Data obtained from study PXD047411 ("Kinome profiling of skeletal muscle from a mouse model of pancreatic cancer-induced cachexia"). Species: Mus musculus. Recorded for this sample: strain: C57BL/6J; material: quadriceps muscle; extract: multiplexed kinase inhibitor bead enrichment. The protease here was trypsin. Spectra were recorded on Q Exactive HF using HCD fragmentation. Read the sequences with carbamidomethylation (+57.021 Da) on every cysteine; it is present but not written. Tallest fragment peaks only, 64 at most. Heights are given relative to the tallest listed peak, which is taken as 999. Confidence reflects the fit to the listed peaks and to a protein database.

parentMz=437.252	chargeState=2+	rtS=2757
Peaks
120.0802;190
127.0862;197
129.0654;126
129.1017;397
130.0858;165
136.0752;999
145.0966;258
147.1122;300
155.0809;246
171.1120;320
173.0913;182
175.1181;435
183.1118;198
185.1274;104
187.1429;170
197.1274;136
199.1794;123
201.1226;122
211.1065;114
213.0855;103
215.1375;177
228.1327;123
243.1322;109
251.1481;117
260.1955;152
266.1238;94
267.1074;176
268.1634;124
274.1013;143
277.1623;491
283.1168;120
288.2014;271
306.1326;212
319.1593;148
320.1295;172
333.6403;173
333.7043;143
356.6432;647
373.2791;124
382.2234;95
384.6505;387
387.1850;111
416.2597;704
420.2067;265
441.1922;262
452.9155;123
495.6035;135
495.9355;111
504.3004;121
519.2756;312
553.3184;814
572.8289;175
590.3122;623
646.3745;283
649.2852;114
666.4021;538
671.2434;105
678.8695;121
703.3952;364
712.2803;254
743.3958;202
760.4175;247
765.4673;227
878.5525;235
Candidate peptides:
1. LNSADLLK (probable)
Modifications: none
Molecular formula: C38H68N10O13
Theoretical neutral mass: 872.4967 Da
Backbone bonds with an ion: 5 of 7
Observed mass: 872.489 Da
Peptide ends: one end was not made by the enzyme
Residues the ladder does not order: S3-D5
Peak annotations: 129.1017 = y1-H2O | 130.0858 = y1-NH3 | 147.1122 = y1 | 211.1065 = b2-NH3 | 228.1327 = b2 | 260.1955 = y2 | 373.2791 = y3 | 646.3745 = y6 | 743.3958 = y7-NH3 | 760.4175 = y7